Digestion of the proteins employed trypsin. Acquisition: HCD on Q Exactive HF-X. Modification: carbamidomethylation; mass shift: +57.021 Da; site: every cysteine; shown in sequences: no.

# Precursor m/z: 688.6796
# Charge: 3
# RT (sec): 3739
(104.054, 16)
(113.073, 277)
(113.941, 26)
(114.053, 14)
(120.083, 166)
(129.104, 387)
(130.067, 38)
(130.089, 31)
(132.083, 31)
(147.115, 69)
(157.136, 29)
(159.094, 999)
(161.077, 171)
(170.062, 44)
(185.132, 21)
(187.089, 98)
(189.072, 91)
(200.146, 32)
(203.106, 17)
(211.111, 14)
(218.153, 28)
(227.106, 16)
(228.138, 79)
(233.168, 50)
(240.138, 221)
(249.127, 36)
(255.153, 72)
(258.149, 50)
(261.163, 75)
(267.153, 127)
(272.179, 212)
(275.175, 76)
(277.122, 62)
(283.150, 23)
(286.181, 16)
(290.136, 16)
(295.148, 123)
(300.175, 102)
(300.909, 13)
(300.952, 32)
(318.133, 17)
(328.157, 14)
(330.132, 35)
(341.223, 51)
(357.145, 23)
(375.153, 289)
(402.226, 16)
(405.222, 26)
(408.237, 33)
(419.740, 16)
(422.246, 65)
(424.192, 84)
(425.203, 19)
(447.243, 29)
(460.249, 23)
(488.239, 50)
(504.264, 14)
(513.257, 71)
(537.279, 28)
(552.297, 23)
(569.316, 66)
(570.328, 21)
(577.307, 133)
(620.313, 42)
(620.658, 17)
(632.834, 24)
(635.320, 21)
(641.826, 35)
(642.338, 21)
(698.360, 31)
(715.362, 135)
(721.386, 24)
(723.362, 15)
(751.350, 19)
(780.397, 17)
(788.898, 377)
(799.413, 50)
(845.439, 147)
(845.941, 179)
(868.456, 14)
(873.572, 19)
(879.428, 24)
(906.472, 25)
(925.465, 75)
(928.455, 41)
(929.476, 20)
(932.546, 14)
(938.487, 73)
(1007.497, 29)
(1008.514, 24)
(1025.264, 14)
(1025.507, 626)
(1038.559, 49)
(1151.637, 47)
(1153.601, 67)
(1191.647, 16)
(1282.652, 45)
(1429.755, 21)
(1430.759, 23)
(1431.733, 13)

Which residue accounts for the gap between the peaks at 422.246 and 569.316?
They sit 147.070 apart, and that matches phenylalanine (F) (residue mass 147.068).

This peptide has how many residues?
Length: 17 residues.

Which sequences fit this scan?
GMWLFFEKPETEFFGAK
Reliability: 0.99

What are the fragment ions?
imm M 104.054 | imm F 120.083 | y1-H2O+ 129.104 | y1-NH3+ 130.089 | y1+ 147.115 | imm W 159.094 | a2+ 161.077 | b2+ 189.072 | y2+ 218.153 | internal PE 227.106 | internal LF-CO 233.168 | internal FE-CO 249.127 | y3-NH3+ 258.149 | internal LF 261.163 | internal FF-CO 267.153 | internal WL-CO 272.179 | y3+ 275.175 | internal FE 277.122 | internal MW-CO 290.136 | internal FF 295.148 | internal WL 300.175 | internal MW 318.133 | internal PET 328.157 | b3-H2O+ 357.145 | b3+ 375.153 | y4-NH3+ 405.222 | y4+ 422.246 | internal FFE 424.192 | internal WLF 447.243 | b4+ 488.239 | y9++ 513.257 | internal LFFE 537.279 | y5+ 569.316 | y10++ 577.307 | y11++ 641.826 | y6+ 698.360 | y12++ 715.362 | y13++ 788.898 | y7+ 799.413 | y14++ 845.439 | y14++ iso1 845.941 | y8+ 928.455 | y15-H2O++ 929.476 | y15++ 938.487 | y9-H2O+ 1007.497 | y9+ 1025.507 | y10+ 1153.601 | y11+ 1282.652

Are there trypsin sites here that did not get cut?
The peptide contains none.

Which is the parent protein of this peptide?
Aldehyde-alcohol dehydrogenase (adhE, A0AAW9JXB7, Carnobacterium maltaromaticum), residues 564 to 580.